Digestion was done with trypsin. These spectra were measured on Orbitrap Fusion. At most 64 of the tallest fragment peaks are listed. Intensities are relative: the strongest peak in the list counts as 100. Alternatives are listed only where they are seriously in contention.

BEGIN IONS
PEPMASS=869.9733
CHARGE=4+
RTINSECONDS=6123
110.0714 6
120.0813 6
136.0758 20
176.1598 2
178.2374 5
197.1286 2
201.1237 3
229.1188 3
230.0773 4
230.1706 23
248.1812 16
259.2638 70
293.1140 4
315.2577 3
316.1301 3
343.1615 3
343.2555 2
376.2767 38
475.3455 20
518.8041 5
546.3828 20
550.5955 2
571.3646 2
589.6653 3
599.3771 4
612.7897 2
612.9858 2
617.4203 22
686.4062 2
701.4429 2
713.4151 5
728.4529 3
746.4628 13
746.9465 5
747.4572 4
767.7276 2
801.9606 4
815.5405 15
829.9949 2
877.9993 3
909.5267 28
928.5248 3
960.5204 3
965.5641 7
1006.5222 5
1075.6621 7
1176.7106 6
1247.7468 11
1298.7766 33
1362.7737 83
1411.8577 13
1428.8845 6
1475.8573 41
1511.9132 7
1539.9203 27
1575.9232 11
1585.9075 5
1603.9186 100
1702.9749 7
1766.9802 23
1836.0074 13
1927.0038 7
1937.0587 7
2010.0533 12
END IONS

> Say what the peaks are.
- y1 +K[TMT6plex], 376.2767
- y2 +V, 475.3455
- y3 +A, 546.3828
- y4 +A, 617.4203
- y5 +E, 746.4628
- y6 +Y, 909.5267
- b1 +[TMT6plex]-I, 343.2555
- b3 +K[TMT6plex]D, 815.5405
- b5 +LM[Oxidation], 1075.6621
- b6 +T, 1176.7106
- b7 +A, 1247.7468
- b8 +D, 1362.7737
- b9 +L, 1475.8573
- b10 +Q, 1603.9186
- b11 +Y, 1766.9802
- b12 +C[Carbamidomethyl], 1927.0038
- y5-H2O, 728.4529
- b8-CH4SO, 1298.7766
- b9-CH4SO, 1411.8577
- b10-CH4SO, 1539.9203
- b10-H2O, 1585.9075
- b11-CH4SO, 1702.9749
- b13-H2O, 2010.0533
- a1, 315.2577
- a10, 1575.9232
- int(TV), 201.1237
- int(DL), 229.1188
- int(DN), 230.0773
- int(YE), 293.1140
- int(LDN), 343.1615
- Imm-Y, 136.0758
- intact tag, 230.1706

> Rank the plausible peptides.
1) [TMT6plex]-IK[TMT6plex]DLM[Oxidation]TADLQYC[Carbamidomethyl]TVLDNVYEAAVK[TMT6plex] - 0.99